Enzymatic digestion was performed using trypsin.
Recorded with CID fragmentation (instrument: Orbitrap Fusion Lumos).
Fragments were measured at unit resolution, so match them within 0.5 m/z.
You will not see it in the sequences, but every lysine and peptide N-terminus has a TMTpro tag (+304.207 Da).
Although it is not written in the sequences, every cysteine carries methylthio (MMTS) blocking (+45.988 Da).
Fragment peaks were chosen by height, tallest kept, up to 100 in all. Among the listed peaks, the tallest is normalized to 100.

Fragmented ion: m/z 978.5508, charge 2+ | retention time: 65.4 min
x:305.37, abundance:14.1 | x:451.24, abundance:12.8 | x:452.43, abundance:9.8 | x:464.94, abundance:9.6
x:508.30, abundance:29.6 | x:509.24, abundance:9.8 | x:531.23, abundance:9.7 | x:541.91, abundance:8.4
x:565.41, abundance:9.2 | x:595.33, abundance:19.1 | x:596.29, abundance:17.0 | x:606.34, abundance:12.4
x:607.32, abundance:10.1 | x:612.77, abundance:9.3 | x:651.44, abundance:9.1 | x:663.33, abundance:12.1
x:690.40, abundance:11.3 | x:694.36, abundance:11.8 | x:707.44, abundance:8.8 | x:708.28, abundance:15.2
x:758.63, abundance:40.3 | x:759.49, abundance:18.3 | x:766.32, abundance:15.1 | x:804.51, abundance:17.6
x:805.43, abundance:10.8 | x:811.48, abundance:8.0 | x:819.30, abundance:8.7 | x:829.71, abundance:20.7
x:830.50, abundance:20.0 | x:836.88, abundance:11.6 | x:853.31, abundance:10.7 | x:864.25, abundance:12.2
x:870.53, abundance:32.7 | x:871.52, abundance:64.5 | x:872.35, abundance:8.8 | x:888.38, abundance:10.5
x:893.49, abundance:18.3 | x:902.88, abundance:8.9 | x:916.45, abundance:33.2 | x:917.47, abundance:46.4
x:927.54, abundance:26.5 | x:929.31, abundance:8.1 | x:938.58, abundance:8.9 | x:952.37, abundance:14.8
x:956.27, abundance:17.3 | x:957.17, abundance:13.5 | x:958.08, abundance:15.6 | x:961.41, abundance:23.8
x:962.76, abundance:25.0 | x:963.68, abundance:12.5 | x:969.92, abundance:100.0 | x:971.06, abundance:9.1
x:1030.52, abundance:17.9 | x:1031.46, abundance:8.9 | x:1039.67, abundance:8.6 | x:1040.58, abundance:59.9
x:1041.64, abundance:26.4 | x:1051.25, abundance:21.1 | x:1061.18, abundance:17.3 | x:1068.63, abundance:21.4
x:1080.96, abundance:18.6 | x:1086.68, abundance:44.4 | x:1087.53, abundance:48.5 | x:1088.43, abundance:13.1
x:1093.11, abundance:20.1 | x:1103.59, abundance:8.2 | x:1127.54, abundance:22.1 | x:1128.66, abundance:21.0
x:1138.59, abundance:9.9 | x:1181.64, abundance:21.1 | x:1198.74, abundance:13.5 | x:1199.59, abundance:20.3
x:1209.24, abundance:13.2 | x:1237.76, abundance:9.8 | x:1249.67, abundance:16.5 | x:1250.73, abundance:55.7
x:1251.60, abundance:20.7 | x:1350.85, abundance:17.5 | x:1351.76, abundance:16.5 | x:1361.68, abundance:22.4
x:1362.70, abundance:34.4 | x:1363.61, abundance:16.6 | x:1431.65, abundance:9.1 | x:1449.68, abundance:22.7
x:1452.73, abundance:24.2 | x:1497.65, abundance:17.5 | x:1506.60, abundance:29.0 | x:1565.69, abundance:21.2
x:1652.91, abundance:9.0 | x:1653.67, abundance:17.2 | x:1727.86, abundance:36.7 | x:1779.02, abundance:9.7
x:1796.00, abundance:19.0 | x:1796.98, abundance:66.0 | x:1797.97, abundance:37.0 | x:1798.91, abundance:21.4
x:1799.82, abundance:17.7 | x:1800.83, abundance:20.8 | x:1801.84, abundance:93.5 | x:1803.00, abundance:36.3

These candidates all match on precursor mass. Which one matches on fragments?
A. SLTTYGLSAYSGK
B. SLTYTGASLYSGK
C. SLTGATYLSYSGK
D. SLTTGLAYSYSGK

The answer is SLTTYGLSAYSGK, option A. How many b and y ions does each candidate match? 17 for A, 13 for B, 10 for C and 10 for D.

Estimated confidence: confident
Peak annotations: 451.24 is y1; 508.30 is y2; 509.24 is y2 isotope; 595.33 is y3; 606.34 is b3; 707.44 is b4; 758.63 is y4; 759.49 is y4 isotope; 811.48 is y5-H2O; 829.71 is y5; 870.53 is b5; 916.45 is y6; 927.54 is b6; 969.92 is p-H2O 2+; 1040.58 is b7; 1041.64 is b7 isotope; 1068.63 is y8-H2O; 1086.68 is y8; 1127.54 is b8; 1198.74 is b9; 1249.67 is y9; 1350.85 is y10; 1351.76 is y10 isotope; 1361.68 is b10